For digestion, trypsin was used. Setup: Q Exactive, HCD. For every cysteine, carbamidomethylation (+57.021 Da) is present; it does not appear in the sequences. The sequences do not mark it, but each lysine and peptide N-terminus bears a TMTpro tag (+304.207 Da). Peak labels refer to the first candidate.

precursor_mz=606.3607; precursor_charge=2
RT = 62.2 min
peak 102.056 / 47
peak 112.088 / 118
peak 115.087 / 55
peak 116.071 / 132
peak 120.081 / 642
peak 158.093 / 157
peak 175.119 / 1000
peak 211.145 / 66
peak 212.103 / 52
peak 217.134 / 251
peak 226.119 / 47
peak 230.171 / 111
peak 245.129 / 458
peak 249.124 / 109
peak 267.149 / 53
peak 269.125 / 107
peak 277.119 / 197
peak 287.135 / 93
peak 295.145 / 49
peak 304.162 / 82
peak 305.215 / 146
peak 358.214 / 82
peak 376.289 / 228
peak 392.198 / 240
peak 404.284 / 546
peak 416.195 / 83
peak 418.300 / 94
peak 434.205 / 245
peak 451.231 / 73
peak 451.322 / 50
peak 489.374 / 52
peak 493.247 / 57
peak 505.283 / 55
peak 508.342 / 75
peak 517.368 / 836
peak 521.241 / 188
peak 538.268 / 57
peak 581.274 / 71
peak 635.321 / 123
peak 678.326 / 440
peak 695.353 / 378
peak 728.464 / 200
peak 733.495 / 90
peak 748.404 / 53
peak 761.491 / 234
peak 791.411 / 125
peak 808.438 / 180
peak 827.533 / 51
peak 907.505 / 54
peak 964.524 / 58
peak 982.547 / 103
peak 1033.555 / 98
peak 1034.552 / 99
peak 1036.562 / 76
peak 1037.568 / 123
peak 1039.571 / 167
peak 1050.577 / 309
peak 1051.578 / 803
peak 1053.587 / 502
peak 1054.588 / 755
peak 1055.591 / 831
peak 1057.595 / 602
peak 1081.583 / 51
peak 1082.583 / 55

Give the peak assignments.
ion	m/z
y1 +R	175.119
y2 +E	304.162
y3 +F	451.231
y5 +PF	695.353
y6 +L	808.438
b1 +V	404.284
b2 +L	517.368
b4 +PF	761.491
y1-17	158.093
y2-17	287.135
y3-17	434.205
y4-17	581.274
y5-17	678.326
y6-17	791.411
a1	376.289
a2	489.374
a4	733.495
int(LPF)	358.214
int(PFF)	392.198
int(LPFF)	505.283
int(PFFE)	521.241
immonium E	102.056
immonium R-17	112.088
immonium F	120.081
whole tag	305.215

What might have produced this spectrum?
VLPFFER
Estimated confidence: 0.99